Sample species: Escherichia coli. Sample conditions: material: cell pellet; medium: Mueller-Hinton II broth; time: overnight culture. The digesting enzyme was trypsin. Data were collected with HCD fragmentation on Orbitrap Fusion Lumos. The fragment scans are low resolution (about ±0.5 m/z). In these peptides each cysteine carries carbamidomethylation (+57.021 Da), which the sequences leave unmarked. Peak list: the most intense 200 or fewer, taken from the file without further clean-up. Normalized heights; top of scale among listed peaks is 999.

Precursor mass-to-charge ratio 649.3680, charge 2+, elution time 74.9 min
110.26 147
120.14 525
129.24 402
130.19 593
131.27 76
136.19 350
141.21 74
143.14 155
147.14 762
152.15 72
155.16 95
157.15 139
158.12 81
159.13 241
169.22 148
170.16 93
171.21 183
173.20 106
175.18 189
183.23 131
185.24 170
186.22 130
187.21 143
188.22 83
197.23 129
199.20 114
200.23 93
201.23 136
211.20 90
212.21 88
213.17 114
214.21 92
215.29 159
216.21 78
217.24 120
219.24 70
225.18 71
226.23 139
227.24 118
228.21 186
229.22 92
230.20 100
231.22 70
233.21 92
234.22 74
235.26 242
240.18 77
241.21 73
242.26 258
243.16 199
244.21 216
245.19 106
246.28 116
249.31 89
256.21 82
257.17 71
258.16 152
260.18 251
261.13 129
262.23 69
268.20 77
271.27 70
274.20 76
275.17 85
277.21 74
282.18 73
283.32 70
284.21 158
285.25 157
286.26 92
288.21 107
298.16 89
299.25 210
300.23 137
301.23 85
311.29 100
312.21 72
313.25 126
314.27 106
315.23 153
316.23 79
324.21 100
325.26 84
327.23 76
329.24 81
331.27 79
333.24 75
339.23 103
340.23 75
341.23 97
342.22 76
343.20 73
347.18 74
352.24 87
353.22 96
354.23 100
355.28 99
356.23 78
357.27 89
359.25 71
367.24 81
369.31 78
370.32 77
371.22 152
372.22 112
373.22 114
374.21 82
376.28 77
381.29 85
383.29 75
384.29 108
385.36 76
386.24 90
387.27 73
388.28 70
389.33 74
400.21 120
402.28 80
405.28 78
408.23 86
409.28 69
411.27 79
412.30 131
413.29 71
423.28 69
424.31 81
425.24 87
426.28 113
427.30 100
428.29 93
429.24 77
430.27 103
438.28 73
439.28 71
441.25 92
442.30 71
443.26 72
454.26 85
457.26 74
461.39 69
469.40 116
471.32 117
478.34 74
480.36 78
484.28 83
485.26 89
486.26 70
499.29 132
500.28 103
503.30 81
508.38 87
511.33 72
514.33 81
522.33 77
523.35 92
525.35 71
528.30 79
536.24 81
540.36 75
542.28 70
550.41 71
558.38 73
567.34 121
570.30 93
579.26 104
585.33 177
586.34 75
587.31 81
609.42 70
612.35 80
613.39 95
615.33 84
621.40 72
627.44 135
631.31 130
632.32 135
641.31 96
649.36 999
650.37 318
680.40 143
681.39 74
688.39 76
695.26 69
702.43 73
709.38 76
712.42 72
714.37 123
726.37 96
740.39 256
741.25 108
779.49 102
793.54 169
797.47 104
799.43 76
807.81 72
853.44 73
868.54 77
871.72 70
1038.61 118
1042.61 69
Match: VAAAWQILNALQ 0.99
Mass error: +1.9 ppm | Protein match: Beta-lactamase (ampC, Q8XDQ2) | Position in protein: 366-377 | Neutral mass: 1296.721 Da | Order not shown by the fragments: V1-A2, L8-N9
Fragment ions:
  147.14 y1
  260.18 y2
  331.27 y3
  558.38 y5
  799.43 y7
  171.21 b2
  242.26 b3
  313.25 b4
  499.29 b5
  627.44 b6
  740.39 b7
  1038.61 b10
  143.14 a2
  471.32 a5
  159.13 immonium W
  741.25 b7 isotope